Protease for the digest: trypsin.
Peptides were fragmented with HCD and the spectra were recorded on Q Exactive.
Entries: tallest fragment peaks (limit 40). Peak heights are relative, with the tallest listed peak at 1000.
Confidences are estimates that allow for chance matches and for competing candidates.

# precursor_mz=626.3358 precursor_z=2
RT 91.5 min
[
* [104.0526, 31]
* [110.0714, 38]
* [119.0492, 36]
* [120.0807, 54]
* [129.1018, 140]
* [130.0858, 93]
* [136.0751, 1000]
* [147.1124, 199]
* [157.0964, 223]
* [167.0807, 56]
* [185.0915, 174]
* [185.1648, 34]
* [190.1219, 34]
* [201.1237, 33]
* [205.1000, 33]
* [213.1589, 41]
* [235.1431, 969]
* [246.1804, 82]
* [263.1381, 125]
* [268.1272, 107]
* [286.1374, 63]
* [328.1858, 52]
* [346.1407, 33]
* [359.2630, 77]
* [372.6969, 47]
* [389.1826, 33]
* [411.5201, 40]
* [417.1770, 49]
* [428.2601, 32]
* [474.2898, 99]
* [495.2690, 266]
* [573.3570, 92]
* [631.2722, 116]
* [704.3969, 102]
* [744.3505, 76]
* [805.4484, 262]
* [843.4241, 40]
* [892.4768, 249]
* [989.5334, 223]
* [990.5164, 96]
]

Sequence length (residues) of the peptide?
Number of residues: 11.

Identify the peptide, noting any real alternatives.
* YVPSTMVDLVK - secure

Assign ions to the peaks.
147.1124,y1
246.1804,y2
359.2630,y3
474.2898,y4
573.3570,y5
704.3969,y6
805.4484,y7
892.4768,y8
989.5334,y9
495.2690,y9 2+
263.1381,b2
129.1018,y1-H2O
130.0858,y1-NH3
235.1431,a2
157.0964,internal PS-CO
167.0807,internal PS-H2O
185.0915,internal PS
185.1648,internal LV-CO
213.1589,internal LV
268.1272,internal PST-H2O
286.1374,internal PST
328.1858,internal VDL
346.1407,internal MVD
417.1770,internal PSTM
631.2722,internal PSTMVD
104.0526,imm. M
136.0751,imm. Y

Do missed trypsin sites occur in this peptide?
The peptide contains none.

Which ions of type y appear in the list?
y1, y2, y3, y4, y5, y6, y7, y8 and y9.

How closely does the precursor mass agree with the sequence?
A theoretical m/z of 626.3363 puts the error at -0.8 ppm.